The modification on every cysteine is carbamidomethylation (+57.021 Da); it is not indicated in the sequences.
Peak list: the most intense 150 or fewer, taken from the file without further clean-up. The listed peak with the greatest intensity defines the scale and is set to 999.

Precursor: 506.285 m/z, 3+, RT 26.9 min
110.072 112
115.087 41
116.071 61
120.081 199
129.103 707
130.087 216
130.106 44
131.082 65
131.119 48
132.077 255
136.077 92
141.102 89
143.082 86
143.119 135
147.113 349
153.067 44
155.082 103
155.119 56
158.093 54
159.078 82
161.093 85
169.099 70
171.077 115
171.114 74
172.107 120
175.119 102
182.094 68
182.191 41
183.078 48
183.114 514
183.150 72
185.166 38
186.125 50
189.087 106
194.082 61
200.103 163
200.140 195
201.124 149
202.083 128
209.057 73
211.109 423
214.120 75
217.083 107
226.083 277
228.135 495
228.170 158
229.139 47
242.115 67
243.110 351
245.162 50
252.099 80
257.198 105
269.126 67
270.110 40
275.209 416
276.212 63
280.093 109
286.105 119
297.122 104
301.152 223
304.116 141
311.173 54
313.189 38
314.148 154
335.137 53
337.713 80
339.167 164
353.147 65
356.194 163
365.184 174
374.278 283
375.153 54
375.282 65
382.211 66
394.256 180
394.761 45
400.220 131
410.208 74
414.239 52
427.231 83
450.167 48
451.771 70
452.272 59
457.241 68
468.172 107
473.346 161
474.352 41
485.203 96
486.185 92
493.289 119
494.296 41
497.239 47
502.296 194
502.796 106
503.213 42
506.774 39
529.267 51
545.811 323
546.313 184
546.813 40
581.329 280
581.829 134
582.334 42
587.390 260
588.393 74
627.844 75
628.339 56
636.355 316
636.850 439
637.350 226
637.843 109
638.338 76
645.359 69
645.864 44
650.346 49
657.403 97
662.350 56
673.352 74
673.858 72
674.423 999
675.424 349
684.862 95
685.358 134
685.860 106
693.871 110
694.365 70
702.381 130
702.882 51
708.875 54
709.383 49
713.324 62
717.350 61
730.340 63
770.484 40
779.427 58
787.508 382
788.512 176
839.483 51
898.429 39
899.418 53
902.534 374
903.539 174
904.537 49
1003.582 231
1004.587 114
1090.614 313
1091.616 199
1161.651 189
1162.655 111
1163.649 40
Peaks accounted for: y1 = 147.113; y2 = 275.209; y3 = 374.278; y4 = 473.346; y5 = 587.390; y6 = 674.423; y6++ = 337.713; y7 = 787.508; y7++ = 394.256; y8 = 902.534; y8++ = 451.771; y9 = 1003.582; y9++ = 502.296; y10 = 1090.614; y10++ = 545.811; y11 = 1161.651; y11++ = 581.329; y12++ = 645.359; y13++ = 702.381; b2 = 228.135; b3 = 356.194; b4 = 427.231; b7 = 730.340; y1-H2O = 129.103; y1-NH3 = 130.087; y2-H2O = 257.198; y7-NH3 = 770.484; y9-H2O++ = 493.289; y12-H2O++ = 636.355; y12-NH3++ = 636.850; y13-NH3++ = 693.871; b2-NH3 = 211.109; b3-NH3 = 339.167; b4-NH3 = 410.208; b5-NH3 = 497.239; a2 = 200.140; internal AS-CO = 131.082; internal AS = 159.078; internal ST-CO = 161.093; internal ST-H2O = 171.077; internal QA-CO = 172.107; internal IS-H2O = 183.114; internal NV-CO = 186.125; internal ST = 189.087; internal QA = 200.103; internal IS = 201.124; internal SN = 202.083; internal NV = 214.120; internal TD = 217.083; internal VK = 228.170; internal NQ = 243.110; internal STD-H2O = 286.105; internal SNV = 301.152; internal STD = 304.116; internal NVV = 313.189; internal NQA = 314.148; internal ASTD = 375.153; internal SNVV = 400.220; internal ISNV = 414.239; y1-H2O isotope = 130.106; b2 isotope = 229.139; y2 isotope = 276.212; y3 isotope = 375.282; y7++ isotope = 394.761; y8++ isotope = 452.272; y4 isotope = 474.352; y9++ isotope = 502.796; y10++ isotope = 546.313; y10++ 2nd isotope = 546.813; y11++ isotope = 581.829; y11++ 2nd isotope = 582.334; y5 isotope = 588.393; y12-NH3++ isotope = 637.350; y12++ isotope = 645.864; y6 isotope = 675.424; y13++ isotope = 702.882; y7 isotope = 788.512; y8 isotope = 903.539; y8 2nd isotope = 904.537; y9 isotope = 1004.587; y10 isotope = 1091.616; y11 isotope = 1162.655; y11 2nd isotope = 1163.649
Putative peptide: LNQASTDISNVVKK (confidence 99%)
Chemical formula: C64H113N19O23
Monoisotopic mass: 1515.8257 Da
Matched intensity: 73%
Cleavages seen: 13 of 13
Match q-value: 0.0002
From protein: Type III effector HopAH2-1 (hopAH2-1, Q87ZY0)
Residues: 216-229
Measured neutral mass: 1515.833 Da
Order taken from the database: none

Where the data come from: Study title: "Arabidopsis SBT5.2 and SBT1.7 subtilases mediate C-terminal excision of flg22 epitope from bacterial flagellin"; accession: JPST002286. Conditions of this sample: organism: Arabidopsis thaliana; strain: Columbia; material: submerged culture medium; genotype: wild type; medium: B5 liquid medium with 1% sucrose; extract: Lys-C/trypsin digest. Digested with trypsin. Fragmentation was carried out by HCD, with Q Exactive as the instrument.